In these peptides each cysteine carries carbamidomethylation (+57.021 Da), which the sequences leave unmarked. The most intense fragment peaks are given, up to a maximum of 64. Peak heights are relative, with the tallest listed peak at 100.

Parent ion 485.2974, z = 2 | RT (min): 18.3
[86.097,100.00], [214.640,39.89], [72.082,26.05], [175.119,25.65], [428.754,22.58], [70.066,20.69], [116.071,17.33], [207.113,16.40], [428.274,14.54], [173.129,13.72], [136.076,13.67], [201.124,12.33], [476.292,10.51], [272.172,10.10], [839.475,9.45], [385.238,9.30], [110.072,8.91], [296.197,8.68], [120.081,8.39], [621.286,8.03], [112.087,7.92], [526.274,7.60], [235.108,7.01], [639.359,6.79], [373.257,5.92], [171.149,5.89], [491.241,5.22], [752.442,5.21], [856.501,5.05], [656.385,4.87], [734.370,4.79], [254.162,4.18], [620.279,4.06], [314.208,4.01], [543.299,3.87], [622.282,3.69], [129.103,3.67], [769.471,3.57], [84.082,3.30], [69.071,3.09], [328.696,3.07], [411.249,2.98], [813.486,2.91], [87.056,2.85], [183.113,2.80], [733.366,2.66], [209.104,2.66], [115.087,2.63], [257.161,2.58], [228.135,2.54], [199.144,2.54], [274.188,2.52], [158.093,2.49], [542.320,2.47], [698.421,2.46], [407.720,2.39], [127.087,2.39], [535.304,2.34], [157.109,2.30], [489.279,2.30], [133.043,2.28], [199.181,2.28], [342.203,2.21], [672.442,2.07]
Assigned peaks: [(175.119, "y(1) +R"), (272.172, "y(2) +P"), (428.274, "y(3) +R"), (543.299, "y(4) +D"), (656.385, "y(5) +I"), (328.696, "y(5)(2+)"), (769.471, "y(6) +L"), (385.238, "y(6)(2+)"), (856.501, "y(7) +S"), (428.754, "y(7)(2+)"), (201.124, "b(2) +IS"), (314.208, "b(3) +L"), (542.320, "b(5) +ID"), (698.421, "b(6) +R"), (157.109, "y(1)-H2O"), (158.093, "y(1)-NH3"), (254.162, "y(2)-H2O"), (411.249, "y(3)-NH3"), (526.274, "y(4)-NH3"), (639.359, "y(5)-NH3"), (752.442, "y(6)-NH3"), (839.475, "y(7)-NH3"), (183.113, "b(2)-H2O"), (296.197, "b(3)-H2O"), (173.129, "a(2)"), (476.292, "p-H2O(2+)"), (342.203, "internal-LID"), (70.066, "P immonium"), (86.097, "L/I immonium"), (112.087, "R-NH3 immonium")]
First choice: ISLIDRPR (prob. 0.99)
Molecular formula: C42H76N14O12 | Calculated monoisotopic mass: 968.5767 Da | Precursor error: +3.6 ppm | Explained intensity: 60% | From protein: Putative Phosphate-binding protein PstS (NITINOP_2211, A0A0S4KTT4) | Organism: Candidatus Nitrospira | Neutral mass: 968.580 Da | Order not shown by the fragments: none

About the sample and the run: Sample organism: Candidatus Nitrospira inopinata. Enzymatic digestion was performed using trypsin. Instrument: Q Exactive HF (fragmentation by HCD).